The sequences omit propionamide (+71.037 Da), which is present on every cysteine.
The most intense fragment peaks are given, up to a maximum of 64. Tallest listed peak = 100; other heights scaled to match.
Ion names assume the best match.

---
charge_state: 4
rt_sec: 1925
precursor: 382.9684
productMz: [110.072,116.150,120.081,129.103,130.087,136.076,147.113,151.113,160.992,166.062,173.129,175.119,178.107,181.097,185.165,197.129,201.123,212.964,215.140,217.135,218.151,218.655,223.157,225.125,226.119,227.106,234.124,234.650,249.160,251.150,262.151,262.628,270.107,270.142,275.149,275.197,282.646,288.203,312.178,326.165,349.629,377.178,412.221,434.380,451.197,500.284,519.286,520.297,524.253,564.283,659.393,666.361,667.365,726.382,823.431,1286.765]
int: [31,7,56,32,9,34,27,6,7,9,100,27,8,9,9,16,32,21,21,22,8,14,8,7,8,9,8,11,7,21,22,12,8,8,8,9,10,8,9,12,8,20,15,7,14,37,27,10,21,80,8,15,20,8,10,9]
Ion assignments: 147.11 y1; 218.15 y2; 178.11 y3(2+); 234.65 y4(2+); 726.38 y6; 823.43 y7; 412.22 y7(2+); 275.15 y7(3+); 251.15 b2; 129.10 y1-18; 130.09 y1-17; 201.12 y2-17; 223.16 a2; 110.07 imm(H)
Putative peptide: LHKVVEPEEIHAK
Probability correct: 0.99
Lower-ranked matches: n/a
Modifications: none; Formula: C69H113N19O20; Calculated mass: 1527.8409 Da; Backbone bonds with an ion: 7 of 12; From protein: Methanethiol oxidase (SELENBP1, Q2KJ32); Protein's organism: Bos taurus; Neutral mass: 1527.844 Da; Residues whose order the peaks leave open: L1-H2, K3-E6

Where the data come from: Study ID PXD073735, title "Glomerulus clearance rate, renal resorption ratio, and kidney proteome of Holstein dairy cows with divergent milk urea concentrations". Sample origin: Bos taurus. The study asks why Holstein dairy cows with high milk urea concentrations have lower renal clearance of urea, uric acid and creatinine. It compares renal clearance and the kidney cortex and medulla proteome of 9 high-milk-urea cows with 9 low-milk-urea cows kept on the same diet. The sample: strain: German Holstein; material: kidney cortex and medulla; medium: total mixed ration, 15% crude protein. Digestion of the proteins employed trypsin. The data come from Q Exactive HF.